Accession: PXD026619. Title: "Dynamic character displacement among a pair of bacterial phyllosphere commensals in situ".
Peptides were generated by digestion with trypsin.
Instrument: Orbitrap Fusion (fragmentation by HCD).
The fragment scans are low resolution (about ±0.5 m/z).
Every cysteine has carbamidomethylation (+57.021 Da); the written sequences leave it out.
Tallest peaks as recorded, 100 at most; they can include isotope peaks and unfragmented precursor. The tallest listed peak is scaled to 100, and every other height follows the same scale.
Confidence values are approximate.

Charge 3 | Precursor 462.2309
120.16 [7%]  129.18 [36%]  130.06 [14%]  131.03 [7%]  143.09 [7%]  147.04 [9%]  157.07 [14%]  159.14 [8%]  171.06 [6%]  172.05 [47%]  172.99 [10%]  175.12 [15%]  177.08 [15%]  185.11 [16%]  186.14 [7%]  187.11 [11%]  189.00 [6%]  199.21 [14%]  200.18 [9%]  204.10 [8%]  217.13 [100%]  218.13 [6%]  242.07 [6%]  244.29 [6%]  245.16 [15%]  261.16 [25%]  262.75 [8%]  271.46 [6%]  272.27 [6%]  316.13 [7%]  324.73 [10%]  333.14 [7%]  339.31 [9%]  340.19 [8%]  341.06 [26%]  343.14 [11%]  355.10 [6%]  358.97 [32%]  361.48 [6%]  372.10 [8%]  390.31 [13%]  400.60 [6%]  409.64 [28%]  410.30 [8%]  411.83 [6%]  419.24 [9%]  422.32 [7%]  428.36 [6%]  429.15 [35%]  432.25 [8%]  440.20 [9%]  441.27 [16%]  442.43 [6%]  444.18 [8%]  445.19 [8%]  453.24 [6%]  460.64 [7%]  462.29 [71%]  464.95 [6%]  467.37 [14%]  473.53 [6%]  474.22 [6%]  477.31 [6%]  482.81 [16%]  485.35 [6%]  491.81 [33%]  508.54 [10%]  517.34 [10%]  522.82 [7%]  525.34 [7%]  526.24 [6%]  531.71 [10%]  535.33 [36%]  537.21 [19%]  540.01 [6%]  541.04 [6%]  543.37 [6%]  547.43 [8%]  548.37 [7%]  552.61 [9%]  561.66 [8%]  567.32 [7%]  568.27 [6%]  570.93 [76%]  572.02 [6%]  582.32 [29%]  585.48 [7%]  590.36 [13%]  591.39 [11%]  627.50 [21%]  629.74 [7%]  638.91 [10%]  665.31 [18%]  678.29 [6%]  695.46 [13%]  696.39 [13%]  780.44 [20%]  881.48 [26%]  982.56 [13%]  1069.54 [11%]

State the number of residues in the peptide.
A total of 13 residues.

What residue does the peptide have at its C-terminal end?
Lysine (K)

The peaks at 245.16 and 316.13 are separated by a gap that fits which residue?
The spacing comes out at 70.97. That corresponds to alanine (A), residue mass 71.04.

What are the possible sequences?
MLASTTDKFEGGK
Probability correct: 0.99

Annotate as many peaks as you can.
immonium F (120.16), y1-H2O (129.18), y1 (147.04), y2-NH3 (187.11), y2 (204.10), a2 (217.13), b2 (245.16), y3 (261.16), b3 (316.13), y6^2+ (333.14), y4 (390.31), y8^2+ (441.27), y9^2+ (491.81), y10^2+ (535.33), y5 (537.21), y11^2+ (570.93), b11-H2O^2+ (582.32), y12^2+ (627.50), y6 (665.31), y7 (780.44), y8 (881.48), y9 (982.56), y10 (1069.54)